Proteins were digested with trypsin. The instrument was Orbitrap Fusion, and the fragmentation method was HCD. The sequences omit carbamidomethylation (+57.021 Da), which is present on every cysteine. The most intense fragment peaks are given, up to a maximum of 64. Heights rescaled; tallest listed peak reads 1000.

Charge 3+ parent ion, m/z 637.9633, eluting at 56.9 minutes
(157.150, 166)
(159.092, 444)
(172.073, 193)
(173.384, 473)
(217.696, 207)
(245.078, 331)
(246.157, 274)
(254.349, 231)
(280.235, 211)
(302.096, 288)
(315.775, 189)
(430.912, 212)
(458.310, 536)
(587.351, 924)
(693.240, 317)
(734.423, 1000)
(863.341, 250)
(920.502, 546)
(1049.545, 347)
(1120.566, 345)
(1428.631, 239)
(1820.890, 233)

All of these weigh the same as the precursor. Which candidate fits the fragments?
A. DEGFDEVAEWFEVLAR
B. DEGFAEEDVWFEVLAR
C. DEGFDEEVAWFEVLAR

Option A: DEGFDEVAEWFEVLAR. Matching the b and y ions to the spectrum gives 10 for A, 7 for B and 8 for C.

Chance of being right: 99%
Fragment ions: y6 = 734.42 | y5 = 587.35 | y7 = 920.50 | y4 = 458.31 | immonium W = 159.09 | y8 = 1049.55 | b2 = 245.08 | b6 = 693.24 | b3 = 302.10 | y2 = 246.16 | b8 = 863.34